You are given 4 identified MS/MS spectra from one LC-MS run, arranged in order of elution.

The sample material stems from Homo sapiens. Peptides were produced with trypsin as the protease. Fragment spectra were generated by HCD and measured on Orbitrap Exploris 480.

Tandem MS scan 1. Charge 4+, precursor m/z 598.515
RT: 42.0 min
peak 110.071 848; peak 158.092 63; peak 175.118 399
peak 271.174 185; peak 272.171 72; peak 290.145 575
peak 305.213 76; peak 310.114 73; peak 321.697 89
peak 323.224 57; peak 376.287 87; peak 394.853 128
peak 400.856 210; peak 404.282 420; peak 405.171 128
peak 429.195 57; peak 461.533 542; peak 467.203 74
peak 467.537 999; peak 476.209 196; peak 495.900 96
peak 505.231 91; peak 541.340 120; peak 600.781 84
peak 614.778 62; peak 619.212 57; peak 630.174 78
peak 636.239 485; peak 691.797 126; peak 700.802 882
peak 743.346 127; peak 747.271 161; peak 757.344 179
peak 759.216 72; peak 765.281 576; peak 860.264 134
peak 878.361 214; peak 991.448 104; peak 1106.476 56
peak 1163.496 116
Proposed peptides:
#1 [TMTpro]-VHTEC[Carbamidomethyl]C[Carbamidomethyl]HGDLLEC[Carbamidomethyl]ADDR	99%
What each peak is: [(175.12, "y1"), (290.15, "y2"), (405.17, "y3"), (476.21, "y4"), (636.24, "y5"), (765.28, "y6"), (878.36, "y7"), (991.45, "y8"), (1106.48, "y9"), (1163.50, "y10"), (404.28, "b1"), (541.34, "b2"), (271.17, "b2++"), (321.70, "b3++"), (614.78, "b7++"), (429.20, "b8+++"), (700.80, "b9++"), (467.54, "b9+++"), (757.34, "b10++"), (505.23, "b10+++"), (158.09, "y1-NH3"), (619.21, "y5-NH3"), (310.11, "y5-NH3++"), (747.27, "y6-H2O"), (691.80, "b9-H2O++"), (376.29, "a1"), (110.07, "Imm-H"), (305.21, "cleaved tag")]

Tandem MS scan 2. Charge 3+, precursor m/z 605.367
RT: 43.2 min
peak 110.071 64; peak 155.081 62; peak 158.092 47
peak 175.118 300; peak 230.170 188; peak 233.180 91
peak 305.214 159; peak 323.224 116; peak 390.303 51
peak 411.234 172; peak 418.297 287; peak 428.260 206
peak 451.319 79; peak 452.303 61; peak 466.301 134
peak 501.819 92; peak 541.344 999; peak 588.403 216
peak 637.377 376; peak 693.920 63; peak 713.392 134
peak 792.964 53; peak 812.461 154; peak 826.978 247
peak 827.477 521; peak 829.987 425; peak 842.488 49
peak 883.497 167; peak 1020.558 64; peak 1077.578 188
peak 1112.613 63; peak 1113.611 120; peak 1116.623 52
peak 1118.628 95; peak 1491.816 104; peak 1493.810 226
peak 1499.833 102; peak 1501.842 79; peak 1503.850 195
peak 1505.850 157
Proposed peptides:
#1 [TMTpro]-K[TMTpro]GHAVGDIPGVR	99%
What each peak is: [(175.12, "y1"), (428.26, "y4"), (541.34, "y5"), (713.39, "y7"), (812.46, "y8"), (883.50, "y9"), (1020.56, "y10"), (1077.58, "y11"), (466.30, "b3++"), (501.82, "b4++"), (637.38, "b7++"), (693.92, "b8++"), (158.09, "y1-NH3"), (411.23, "y4-NH3"), (155.08, "internal PG"), (110.07, "Imm-H"), (305.21, "cleaved tag")]

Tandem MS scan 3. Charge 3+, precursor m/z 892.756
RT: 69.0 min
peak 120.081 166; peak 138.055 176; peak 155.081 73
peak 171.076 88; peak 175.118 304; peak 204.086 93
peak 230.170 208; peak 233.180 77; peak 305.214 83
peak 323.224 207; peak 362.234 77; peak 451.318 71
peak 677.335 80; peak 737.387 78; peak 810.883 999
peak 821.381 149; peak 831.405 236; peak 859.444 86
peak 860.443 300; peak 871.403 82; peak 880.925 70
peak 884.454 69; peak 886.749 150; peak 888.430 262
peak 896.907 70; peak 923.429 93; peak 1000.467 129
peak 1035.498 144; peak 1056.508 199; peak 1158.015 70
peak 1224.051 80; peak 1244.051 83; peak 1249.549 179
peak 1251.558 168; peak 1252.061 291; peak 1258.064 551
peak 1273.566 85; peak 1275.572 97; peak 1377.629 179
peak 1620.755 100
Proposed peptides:
#1 [TMTpro]-GGNFGFGDSRGGGGNFGPGPGSNFR	90%
What each peak is: [(175.12, "y1"), (677.34, "y6"), (831.41, "y8"), (888.43, "y9"), (1035.50, "y10"), (1377.63, "y15"), (1620.76, "y17"), (810.88, "y17++"), (896.91, "y19++"), (1158.02, "y24++"), (362.23, "b1"), (737.39, "b5"), (884.45, "b6"), (1056.51, "b8"), (821.38, "b15++"), (923.43, "b17++"), (1000.47, "b19++"), (871.40, "y9-NH3"), (886.75, "precursor-H2O+++"), (155.08, "internal GP"), (120.08, "Imm-F"), (305.21, "cleaved tag")]

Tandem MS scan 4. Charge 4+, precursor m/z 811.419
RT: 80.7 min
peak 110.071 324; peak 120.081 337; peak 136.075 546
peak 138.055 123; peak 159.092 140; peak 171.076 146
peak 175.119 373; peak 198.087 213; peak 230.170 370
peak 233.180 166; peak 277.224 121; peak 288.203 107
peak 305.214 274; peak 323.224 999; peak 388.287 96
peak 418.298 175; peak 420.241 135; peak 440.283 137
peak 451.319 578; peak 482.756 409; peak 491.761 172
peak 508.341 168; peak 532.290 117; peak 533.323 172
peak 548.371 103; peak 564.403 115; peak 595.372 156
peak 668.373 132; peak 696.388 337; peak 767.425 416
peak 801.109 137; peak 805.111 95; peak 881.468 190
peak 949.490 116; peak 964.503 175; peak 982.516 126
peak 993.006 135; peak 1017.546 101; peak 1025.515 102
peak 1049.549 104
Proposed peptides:
#1 [TMTpro]-DLYANTVLSGGTTM[Oxidation]YPGIADRM[Oxidation]QK[TMTpro]	90%
What each peak is: [(451.32, "y1"), (668.37, "y9++"), (420.24, "b1"), (533.32, "b2"), (696.39, "b3"), (767.43, "b4"), (881.47, "b5"), (982.52, "b6"), (964.50, "b6-H2O"), (136.08, "Imm-Y"), (305.21, "cleaved tag")]